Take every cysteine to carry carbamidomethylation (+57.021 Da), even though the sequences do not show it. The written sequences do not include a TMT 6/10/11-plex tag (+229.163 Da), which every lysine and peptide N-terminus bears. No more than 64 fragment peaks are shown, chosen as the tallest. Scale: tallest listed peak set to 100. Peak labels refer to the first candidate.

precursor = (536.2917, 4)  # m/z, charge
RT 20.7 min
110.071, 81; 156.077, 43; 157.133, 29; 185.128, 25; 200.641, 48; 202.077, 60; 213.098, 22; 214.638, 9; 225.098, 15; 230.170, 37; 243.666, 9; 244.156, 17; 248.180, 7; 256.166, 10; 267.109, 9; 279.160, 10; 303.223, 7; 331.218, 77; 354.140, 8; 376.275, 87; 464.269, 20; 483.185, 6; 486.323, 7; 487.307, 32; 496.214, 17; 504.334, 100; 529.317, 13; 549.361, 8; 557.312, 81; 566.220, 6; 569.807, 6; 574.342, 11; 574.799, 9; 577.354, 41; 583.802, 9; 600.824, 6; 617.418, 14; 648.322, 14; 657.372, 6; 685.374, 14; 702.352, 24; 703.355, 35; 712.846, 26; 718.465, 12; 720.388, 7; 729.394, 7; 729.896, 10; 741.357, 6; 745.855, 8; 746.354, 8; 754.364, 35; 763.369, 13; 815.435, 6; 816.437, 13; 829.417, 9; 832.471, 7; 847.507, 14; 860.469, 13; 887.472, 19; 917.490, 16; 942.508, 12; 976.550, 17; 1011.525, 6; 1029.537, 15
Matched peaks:
376.275 → y1+
504.334 → y2+
617.418 → y3+
718.465 → y4+
847.507 → y5+
976.550 → y6+
600.824 → y8++
657.372 → y9++
729.394 → y11++
331.218 → b1+
557.312 → b3+
685.374 → b4+
829.417 → b6+
942.508 → b7+
1029.537 → b8+
583.802 → b9++
648.322 → b10++
712.846 → b11++
763.369 → b12++
486.323 → y2-H2O+
487.307 → y2-NH3+
244.156 → y2-NH3++
720.388 → y11-H2O++
1011.525 → b8-H2O+
574.799 → b9-H2O++
754.364 → b12-H2O++
303.223 → a1+
529.317 → a3+
225.098 → int SH
267.109 → int HE
354.140 → int SHE
483.185 → int SHEE
110.071 → H immonium
230.170 → cleaved tag
729.896 → y11++ isotope
Best hit: TPEQSGISHEETLQK - 99%
Calculated mass: 2141.1370 Da
Bonds covered: 12 of 14
Protein: Deoxyribose-phosphate aldolase (deoC, A0A411DKG5)
Location: 14-28
Observed mass: 2141.138 Da

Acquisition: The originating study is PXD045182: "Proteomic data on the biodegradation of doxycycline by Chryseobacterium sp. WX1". The sample was prepared from Chryseobacterium sp. P567. For digestion, trypsin was used. MS2 spectra: HCD, acquired on Orbitrap Exploris 480.